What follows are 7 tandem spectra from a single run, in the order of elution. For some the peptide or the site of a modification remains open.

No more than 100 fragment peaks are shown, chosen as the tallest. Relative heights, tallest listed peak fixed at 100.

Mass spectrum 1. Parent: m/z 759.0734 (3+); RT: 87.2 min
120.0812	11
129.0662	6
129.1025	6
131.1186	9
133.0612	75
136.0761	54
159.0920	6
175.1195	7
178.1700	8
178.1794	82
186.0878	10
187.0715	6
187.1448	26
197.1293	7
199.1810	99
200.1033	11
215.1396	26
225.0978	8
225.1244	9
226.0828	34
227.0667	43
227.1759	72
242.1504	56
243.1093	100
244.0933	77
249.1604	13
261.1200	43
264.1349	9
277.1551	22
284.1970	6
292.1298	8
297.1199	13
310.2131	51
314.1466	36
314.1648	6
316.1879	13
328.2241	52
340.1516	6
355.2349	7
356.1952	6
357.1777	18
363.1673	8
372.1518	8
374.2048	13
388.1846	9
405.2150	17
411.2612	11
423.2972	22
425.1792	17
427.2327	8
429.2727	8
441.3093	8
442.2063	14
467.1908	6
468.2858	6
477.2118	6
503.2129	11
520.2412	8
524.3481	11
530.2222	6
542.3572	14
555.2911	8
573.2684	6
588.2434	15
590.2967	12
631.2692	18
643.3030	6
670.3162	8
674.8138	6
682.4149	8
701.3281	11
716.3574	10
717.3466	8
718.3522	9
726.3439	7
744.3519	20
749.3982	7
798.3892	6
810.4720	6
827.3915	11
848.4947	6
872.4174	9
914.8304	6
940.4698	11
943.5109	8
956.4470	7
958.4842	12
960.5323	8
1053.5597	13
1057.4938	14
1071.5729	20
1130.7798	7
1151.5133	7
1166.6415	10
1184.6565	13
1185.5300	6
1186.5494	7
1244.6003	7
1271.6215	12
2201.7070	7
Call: IITITGTQDQIQNAQYLLQN [99%]
Calculated mass: 2274.1856 Da; Precursor error: +5.6 ppm; Matched intensity: 53%; Bonds covered: 10 of 19; Observed mass: 2274.198 Da; Cleavage: one end was not made by the enzyme
Ion assignments:
ion	m/z
y1	133.0612
y2	261.1200
y3	374.2048
b2	227.1759
b3	328.2241
b4	441.3093
b5	542.3572
b9	943.5109
b10	1071.5729
b11	1184.6565
y2-H2O	243.1093
y2-NH3	244.0933
y3-H2O	356.1952
y3-NH3	357.1777
b3-H2O	310.2131
b4-H2O	423.2972
b5-H2O	524.3481
b7-H2O	682.4149
b8-H2O	810.4720
b10-H2O	1053.5597
b11-H2O	1166.6415
a2	199.1810
QNA internal	314.1466
TIT internal	316.1879
LLQ internal	355.2349
AQY internal	363.1673
QDQ internal	372.1518
TGTQ internal	388.1846
QYL internal	405.2150
IQNA internal	427.2327
ITIT internal	429.2727
QNAQ internal	442.2063
NAQY internal	477.2118
imm Y	136.0761

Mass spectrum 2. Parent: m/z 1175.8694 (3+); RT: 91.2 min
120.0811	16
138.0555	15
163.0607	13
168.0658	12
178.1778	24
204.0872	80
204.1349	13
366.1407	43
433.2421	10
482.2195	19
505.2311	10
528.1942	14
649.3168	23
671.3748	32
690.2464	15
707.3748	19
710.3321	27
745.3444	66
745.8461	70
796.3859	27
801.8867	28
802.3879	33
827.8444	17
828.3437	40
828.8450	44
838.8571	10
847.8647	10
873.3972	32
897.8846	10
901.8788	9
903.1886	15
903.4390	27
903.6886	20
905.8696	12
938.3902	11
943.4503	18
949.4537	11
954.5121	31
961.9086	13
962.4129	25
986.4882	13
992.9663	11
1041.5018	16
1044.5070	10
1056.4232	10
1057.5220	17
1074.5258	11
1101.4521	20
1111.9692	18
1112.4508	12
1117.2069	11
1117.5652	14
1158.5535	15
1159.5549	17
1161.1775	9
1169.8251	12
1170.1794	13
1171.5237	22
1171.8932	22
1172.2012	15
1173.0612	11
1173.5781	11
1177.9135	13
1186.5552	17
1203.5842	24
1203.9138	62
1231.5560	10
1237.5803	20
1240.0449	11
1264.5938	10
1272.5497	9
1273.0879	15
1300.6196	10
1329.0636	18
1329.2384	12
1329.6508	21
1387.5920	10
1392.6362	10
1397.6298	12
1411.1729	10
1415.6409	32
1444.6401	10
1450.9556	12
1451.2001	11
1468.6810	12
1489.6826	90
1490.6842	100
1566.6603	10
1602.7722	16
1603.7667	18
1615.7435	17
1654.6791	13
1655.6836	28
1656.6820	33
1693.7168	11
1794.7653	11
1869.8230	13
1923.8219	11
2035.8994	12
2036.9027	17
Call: EEFVSSQMYSTNYDQILPDC[Carbamidomethyl]YPWPAEVQK isolated at M+1 [90%]
Calculated mass: 3523.5588 Da; Matched intensity: 30%; Bonds covered: 10 of 28; Taxon: Mus musculus; Observed mass: 3524.586 Da (M+1 peak)
Ion assignments:
ion	m/z
y6	671.3748
y8	954.5121
y9	1117.5652
y11	1392.6362
y12	1489.6826
y12^2	745.3444
y13	1602.7722
y13^2	801.8867
b4	505.2311
b8	938.3902
b9	1101.4521
b13	1566.6603
b17	2035.8994
imm F	120.0811
y12^2 13C	745.8461
y13^2 13C	802.3879
y12 13C	1490.6842
y13 13C	1603.7667
b17 13C	2036.9027

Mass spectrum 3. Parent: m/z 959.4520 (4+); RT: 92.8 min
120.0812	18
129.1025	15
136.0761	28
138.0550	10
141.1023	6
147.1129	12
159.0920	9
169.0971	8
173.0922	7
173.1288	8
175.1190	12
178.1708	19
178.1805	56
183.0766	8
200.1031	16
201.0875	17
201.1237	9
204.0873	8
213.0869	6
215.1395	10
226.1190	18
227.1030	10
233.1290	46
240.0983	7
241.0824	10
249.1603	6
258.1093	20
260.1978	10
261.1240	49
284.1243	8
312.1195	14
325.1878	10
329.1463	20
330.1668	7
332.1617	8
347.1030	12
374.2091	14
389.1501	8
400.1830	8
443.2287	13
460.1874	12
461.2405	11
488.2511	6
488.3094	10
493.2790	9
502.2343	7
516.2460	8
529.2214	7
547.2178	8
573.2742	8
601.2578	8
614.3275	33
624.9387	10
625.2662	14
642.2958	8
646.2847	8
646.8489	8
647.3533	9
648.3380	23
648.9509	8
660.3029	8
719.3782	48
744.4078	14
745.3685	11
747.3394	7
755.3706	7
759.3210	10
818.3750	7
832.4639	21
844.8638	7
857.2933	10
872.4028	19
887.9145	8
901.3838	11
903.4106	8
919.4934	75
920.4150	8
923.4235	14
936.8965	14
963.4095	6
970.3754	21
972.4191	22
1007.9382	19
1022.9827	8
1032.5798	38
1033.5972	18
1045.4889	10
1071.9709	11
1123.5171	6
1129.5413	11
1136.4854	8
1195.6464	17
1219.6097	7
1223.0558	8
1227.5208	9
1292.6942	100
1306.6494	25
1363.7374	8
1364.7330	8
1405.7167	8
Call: TSDS[Phospho]KEEIKEPESFNAAAQEAEAPYISIAC[Carbamidomethyl]DLIK [45%]; or TS[Phospho]DSKEEIKEPESFNAAAQEAEAPYISIAC[Carbamidomethyl]DLIK [40%]; or T[Phospho]SDSKEEIKEPESFNAAAQEAEAPYISIAC[Carbamidomethyl]DLIK [10%]
Too few site-determining ions to place the modification firmly.
Taxon: Mus musculus; Observed mass: 3833.779 Da
Ion assignments, taking the likeliest candidate:
ion	m/z
y1	147.1129
y2	260.1978
y4	488.3094
y5	648.3380
y6	719.3782
y7	832.4639
y8	919.4934
y9	1032.5798
y10	1195.6464
y11	1292.6942
y11^2	646.8489
y12	1363.7374
b7	857.2933
b8	970.3754
b10	1227.5208
b15^2	901.3838
b15^3	601.2578
b16^2	936.8965
b16^3	624.9387
b17^2	972.4191
b18^2	1007.9382
b19^2	1071.9709
b20^2	1136.4854
y1-H2O	129.1025
b7-H3PO4	759.3210
b8-H3PO4	872.4028
b10-H3PO4	1129.5413
b16-H3PO4^2	887.9145
b17-H3PO4^2	923.4235
b17-H2O^2	963.4095
b19-H3PO4^2	1022.9827
b23-H3PO4^2	1223.0558
AP-CO internal	141.1023
AP internal	169.0971
EA-CO internal	173.0922
IS-CO internal	173.1288
EA-H2O internal	183.0766
AQ internal	200.1031
EA internal	201.0875
IS internal	201.1237
EP internal	227.1030
PY-CO internal	233.1290
QE-H2O internal	240.0983
QE internal	258.1093
PY internal	261.1240
AQE internal	329.1463
APY internal	332.1617
AC[Carbamidomethyl]D internal	347.1030
PYI internal	374.2091
C[Carbamidomethyl]DL internal	389.1501
AAQE internal	400.1830
IAC[Carbamidomethyl]D internal	460.1874
PYIS internal	461.2405
C[Carbamidomethyl]DLI internal	502.2343
PESFNA internal	646.2847
imm F	120.0812
imm Y	136.0761
y11^2 13C	647.3533
y12 13C	1364.7330

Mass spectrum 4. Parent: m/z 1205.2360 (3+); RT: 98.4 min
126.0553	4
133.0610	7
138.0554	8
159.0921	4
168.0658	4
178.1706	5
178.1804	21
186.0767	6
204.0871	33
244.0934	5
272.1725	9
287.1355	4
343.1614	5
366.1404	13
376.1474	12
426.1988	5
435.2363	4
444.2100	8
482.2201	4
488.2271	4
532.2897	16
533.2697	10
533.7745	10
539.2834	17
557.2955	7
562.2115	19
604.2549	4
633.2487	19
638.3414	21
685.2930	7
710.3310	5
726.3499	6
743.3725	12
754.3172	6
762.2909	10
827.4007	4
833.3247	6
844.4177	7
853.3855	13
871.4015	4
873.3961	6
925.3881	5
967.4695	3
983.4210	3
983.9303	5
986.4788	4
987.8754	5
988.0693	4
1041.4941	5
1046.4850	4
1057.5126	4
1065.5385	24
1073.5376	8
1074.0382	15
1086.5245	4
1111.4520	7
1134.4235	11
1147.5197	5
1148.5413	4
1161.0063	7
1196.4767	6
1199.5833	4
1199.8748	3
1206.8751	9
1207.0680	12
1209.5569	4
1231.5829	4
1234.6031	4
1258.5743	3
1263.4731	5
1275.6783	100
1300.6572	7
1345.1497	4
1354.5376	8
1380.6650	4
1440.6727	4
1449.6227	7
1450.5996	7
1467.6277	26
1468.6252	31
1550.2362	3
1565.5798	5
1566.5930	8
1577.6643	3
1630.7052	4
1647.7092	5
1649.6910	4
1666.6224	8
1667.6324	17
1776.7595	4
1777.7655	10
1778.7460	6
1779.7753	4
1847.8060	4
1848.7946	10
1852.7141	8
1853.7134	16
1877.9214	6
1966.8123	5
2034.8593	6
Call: SQAWMSYAGENELPSQWADSVPLPGYIEAYPR isolated at M+1 [80%]; or SQAWMSYAGENELPSQ[Deamidated]WADSVPLPGYIEAYPR [10%]; or something unlisted [10%]
Either deamidation, or the instrument picked a heavier isotope.
Observed mass: 3612.686 Da (M+1 peak)
Ion assignments, taking the likeliest candidate:
ion	m/z
y2	272.1725
y3	435.2363
y9	1065.5385
y9^2	533.2697
y11	1275.6783
y11^2	638.3414
y19^2	1073.5376
b3	287.1355
b5	604.2549
b8	925.3881
b10	1111.4520
b12	1354.5376
b13	1467.6277
b16	1779.7753
b13-H2O	1449.6227
b13-NH3	1450.5996
PSQWAD internal	685.2930
imm W	159.0921
y9^2 13C	533.7745
y19^2 13C	1074.0382
b13 13C	1468.6252

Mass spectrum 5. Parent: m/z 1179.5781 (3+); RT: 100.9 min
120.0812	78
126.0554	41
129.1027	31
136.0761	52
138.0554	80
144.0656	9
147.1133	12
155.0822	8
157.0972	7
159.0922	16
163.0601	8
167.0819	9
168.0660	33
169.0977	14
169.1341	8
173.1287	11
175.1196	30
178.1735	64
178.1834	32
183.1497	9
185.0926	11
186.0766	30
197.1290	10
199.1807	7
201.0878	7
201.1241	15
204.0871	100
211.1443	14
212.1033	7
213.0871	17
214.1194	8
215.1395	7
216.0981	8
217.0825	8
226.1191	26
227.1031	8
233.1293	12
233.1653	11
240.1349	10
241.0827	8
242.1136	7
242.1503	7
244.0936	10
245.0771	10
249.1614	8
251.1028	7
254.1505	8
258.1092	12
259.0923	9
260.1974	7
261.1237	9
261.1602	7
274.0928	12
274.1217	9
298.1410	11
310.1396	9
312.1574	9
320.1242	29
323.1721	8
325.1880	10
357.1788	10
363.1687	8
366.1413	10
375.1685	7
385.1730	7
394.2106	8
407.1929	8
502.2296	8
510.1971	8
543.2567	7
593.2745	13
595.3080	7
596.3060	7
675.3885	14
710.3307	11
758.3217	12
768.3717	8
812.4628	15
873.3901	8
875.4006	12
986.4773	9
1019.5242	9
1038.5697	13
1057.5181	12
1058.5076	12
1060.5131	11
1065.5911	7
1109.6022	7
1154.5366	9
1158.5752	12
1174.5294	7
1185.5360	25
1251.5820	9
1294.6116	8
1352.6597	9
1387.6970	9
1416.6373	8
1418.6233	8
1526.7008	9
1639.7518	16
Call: GDFLASLEN[Deamidated]DIKPAFGTNQEDYASYIMNGIIK isolated at M+1 [40%]; or GDFLASLENDIKPAFGTNQ[Deamidated]EDYASYIMNGIIK isolated at M+1 [15%]; or something unlisted [45%]
Observed mass: 3535.712 Da (M+1 peak)
Ion assignments, taking the likeliest candidate:
ion	m/z
y1	147.1133
y2	260.1974
y6	675.3885
y9	1038.5697
y10	1109.6022
y12	1387.6970
b3	320.1242
y1-H2O	129.1027
imm F	120.0812
imm Y	136.0761

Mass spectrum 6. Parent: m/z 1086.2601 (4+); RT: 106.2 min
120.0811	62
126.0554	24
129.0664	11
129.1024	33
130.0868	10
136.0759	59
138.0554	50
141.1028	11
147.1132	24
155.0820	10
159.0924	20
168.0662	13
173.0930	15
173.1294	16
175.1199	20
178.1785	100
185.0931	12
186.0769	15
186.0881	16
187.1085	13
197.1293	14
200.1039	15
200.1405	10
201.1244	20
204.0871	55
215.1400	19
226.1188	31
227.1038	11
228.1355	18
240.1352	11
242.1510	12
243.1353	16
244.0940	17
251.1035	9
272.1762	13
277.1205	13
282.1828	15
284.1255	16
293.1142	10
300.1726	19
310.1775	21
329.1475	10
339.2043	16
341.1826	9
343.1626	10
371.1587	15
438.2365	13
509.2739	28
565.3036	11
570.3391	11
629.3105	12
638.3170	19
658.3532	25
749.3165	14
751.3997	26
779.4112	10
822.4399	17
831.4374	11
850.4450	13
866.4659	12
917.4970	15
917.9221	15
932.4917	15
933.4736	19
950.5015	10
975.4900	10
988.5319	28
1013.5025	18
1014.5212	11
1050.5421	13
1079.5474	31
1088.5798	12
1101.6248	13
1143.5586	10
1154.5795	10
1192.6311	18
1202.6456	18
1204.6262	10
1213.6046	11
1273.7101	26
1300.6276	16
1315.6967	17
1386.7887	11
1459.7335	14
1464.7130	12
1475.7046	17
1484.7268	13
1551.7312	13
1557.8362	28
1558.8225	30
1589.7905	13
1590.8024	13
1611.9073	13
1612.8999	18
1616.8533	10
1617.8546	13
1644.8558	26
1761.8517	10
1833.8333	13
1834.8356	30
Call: VSLSATDC[Carbamidomethyl]YIVHEIYSGENAQDQFEYELEQALEAQYK isolated at M+1 [80%]; or VSLSATDC[Carbamidomethyl]YIVHEIYSGEN[Deamidated]AQDQFEYELEQALEAQYK [5%]; or something unlisted [15%]
Either deamidation, or the instrument picked a heavier isotope.
Taxon: Mus musculus; Observed mass: 4341.011 Da (M+1 peak)
Ion assignments, taking the likeliest candidate:
ion	m/z
y1	147.1132
y2	310.1775
y3	438.2365
y4	509.2739
y5	638.3170
y6	751.3997
y7	822.4399
y8	950.5015
y9	1079.5474
y10	1192.6311
y12	1484.7268
b2	187.1085
b13	1475.7046
y1-H2O	129.1024
y1-NH3	130.0868
y8-H2O	932.4917
y8-NH3	933.4736
b3-H2O	282.1828
EQA internal	329.1475
imm F	120.0811
imm Y	136.0759

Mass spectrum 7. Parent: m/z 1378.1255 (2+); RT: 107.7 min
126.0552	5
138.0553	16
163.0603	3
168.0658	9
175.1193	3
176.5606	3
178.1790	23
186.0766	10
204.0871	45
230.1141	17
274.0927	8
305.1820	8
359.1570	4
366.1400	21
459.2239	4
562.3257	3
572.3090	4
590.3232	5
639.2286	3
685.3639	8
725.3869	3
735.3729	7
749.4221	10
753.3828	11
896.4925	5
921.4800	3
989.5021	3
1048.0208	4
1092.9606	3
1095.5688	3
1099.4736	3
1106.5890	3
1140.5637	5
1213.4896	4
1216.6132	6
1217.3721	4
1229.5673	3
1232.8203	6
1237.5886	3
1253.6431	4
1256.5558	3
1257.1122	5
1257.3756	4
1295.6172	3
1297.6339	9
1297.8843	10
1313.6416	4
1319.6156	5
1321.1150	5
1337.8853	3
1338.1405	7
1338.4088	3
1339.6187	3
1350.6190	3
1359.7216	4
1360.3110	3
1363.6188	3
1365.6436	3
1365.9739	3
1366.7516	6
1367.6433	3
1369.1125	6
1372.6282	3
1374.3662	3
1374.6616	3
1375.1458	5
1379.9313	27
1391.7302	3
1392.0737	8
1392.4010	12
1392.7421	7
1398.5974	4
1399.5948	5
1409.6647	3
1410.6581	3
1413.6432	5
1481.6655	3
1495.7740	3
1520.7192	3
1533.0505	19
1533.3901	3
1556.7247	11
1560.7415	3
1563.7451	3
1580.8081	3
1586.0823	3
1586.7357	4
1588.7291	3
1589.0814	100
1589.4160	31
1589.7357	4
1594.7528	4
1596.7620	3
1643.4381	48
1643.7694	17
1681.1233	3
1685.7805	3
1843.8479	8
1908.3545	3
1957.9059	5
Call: ESETFSDSS[Phospho]PIEIIDEFPTFVSAK [40%]; or ESETFSDS[Phospho]SPIEIIDEFPTFVSAK [10%]; or ESET[Phospho]FSDSSPIEIIDEFPTFVSAK [10%]; or ESETFS[Phospho]DSSPIEIIDEFPTFVSAK [5%]; or something unlisted [35%]
Too few site-determining ions to place the modification firmly.
Observed mass: 2754.236 Da
Ion assignments, taking the likeliest candidate:
ion	m/z
y3	305.1820
y7	749.4221
y8	896.4925
y10	1140.5637
y11	1253.6431
y13	1495.7740
precursor-H2O^2	1369.1125

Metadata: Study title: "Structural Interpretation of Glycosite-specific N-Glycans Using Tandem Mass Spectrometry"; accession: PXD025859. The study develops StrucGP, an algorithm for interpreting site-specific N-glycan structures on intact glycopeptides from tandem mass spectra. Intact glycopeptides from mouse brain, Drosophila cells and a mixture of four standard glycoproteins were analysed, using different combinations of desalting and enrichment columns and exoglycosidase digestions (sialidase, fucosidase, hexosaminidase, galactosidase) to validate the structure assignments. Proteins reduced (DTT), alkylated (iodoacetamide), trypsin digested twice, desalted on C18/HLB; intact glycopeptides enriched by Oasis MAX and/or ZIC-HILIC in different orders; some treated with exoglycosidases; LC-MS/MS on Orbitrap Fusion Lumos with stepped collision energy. Conditions of this sample: organism: Mus musculus; material: brain; treatment: untreated; extract: MAX glycopeptide enrichment. Digestion protease: trypsin. These are HCD spectra acquired on Orbitrap Fusion Lumos.